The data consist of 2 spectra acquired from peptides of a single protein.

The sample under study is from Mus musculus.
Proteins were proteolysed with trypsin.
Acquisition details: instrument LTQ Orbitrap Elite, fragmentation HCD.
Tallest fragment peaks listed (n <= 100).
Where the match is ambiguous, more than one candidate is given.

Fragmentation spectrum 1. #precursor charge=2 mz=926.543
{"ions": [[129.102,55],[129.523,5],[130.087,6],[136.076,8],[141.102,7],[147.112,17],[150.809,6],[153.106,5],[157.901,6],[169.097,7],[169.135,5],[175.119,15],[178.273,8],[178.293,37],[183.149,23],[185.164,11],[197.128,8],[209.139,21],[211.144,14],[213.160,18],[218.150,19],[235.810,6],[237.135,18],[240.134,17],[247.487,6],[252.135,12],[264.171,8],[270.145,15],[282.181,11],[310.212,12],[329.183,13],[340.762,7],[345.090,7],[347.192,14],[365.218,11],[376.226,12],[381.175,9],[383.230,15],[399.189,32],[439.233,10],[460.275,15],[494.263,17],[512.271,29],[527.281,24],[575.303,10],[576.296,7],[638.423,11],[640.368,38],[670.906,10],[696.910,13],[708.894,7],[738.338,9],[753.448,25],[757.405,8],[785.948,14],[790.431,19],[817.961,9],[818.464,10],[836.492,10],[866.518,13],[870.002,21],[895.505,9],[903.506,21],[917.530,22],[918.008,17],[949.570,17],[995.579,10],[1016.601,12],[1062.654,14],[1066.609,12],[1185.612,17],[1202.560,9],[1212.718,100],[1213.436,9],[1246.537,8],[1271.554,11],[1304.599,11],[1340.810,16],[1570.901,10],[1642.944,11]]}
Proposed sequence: LPATEKPVLLSKDIEAK
Match probability: 0.99
Ion assignments: 129.102 [y1-H2O], 130.087 [y1-NH3], 141.102 [int. PA-CO], 147.112 [y1], 169.097 [int. PA], 169.135 [int. PV-CO], 183.149 [a2], 185.164 [int. VL-CO], 197.128 [int. PV], 211.144 [b2], 213.160 [int. VL], 218.150 [y2], 252.135 [int. PAT-H2O], 264.171 [b3-H2O], 270.145 [int. PAT], 282.181 [b3], 310.212 [int. PVL], 329.183 [y3-H2O], 347.192 [y3], 365.218 [b4-H2O], 383.230 [b4], 399.189 [int. PATE], 460.275 [y4], 494.263 [b5-H2O], 512.271 [b5], 527.281 [int. PATEK], 575.303 [y5], 638.423 [int. PVLLSK], 640.368 [b6], 670.906 [y12++], 696.910 [b13++], 753.448 [b14++], 785.948 [y14++], 790.431 [y7], 817.961 [b15++], 818.464 [b15++ isotope], 836.492 [b8], 870.002 [y16++], 903.506 [y8], 917.530 [p-H2O++], 949.570 [b9], 1016.601 [y9], 1062.654 [b10], 1212.718 [y11], 1340.810 [y12], 1570.901 [y14]

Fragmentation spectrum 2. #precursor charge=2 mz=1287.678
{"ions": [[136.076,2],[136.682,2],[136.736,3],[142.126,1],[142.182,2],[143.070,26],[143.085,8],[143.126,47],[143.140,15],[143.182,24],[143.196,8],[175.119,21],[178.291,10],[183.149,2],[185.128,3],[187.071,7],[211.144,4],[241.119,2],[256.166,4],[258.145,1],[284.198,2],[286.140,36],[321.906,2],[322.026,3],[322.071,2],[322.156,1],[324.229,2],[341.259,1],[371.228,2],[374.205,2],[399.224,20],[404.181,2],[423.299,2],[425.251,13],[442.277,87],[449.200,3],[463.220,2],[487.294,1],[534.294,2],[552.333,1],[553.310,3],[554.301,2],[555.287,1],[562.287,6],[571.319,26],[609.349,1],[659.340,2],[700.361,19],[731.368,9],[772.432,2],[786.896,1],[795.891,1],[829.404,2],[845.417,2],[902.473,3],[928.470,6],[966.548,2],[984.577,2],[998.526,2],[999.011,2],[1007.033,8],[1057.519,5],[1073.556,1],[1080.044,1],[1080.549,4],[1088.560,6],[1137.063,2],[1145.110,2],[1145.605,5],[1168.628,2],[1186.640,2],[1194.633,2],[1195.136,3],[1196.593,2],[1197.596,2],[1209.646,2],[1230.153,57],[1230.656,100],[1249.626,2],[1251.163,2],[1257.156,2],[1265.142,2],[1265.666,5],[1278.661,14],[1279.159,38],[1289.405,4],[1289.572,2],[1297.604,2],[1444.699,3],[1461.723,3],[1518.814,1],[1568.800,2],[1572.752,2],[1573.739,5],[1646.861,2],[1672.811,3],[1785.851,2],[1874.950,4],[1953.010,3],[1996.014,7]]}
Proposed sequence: DAVIYPILVEFTREVEEEPGLR
Match probability: 0.99
Ion assignments: 136.076 [Imm-Y], 175.119 [y1], 183.149 [int. PI-CO], 187.071 [b2], 211.144 [int. PI], 258.145 [a3], 284.198 [int. AVI], 286.140 [b3], 324.229 [int. PIL], 371.228 [a4], 374.205 [int. IYP], 399.224 [b4], 423.299 [int. PILV], 425.251 [y4-NH3], 442.277 [y4], 487.294 [int. IYPI], 534.294 [a5], 553.310 [y5-H2O], 554.301 [y5-NH3], 562.287 [b5], 571.319 [y5], 659.340 [b6], 700.361 [y6], 731.368 [y12++], 772.432 [b7], 786.896 [y13-H2O++], 795.891 [y13++], 829.404 [y7], 845.417 [y14++], 928.470 [y8], 984.577 [b9], 998.526 [y17-NH3++], 1007.033 [y17++], 1057.519 [y9], 1080.044 [y18-NH3++], 1080.549 [y18-NH3++ isotope], 1088.560 [y18++], 1145.110 [y19++], 1145.605 [y19++ isotope], 1194.633 [y20++], 1195.136 [y20++ isotope], 1196.593 [y10-NH3], 1197.596 [y10-NH3 isotope], 1230.153 [y21++], 1230.656 [y21++ isotope], 1278.661 [p-H2O++], 1279.159 [p-NH3++], 1444.699 [y12-NH3], 1461.723 [y12], 1572.752 [y13-H2O], 1573.739 [y13-NH3], 1646.861 [b14], 1672.811 [y14-NH3], 1996.014 [y17-NH3]

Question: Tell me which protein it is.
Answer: Hypoxia up-regulated protein 1 (Hyou1, Q9JKR6).

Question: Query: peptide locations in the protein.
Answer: DAVIYPILVEFTREVEEEPGLR (439-460), LPATEKPVLLSKDIEAK (878-894).

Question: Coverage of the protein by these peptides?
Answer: The covered part amounts to 39 of 999 residues (4%).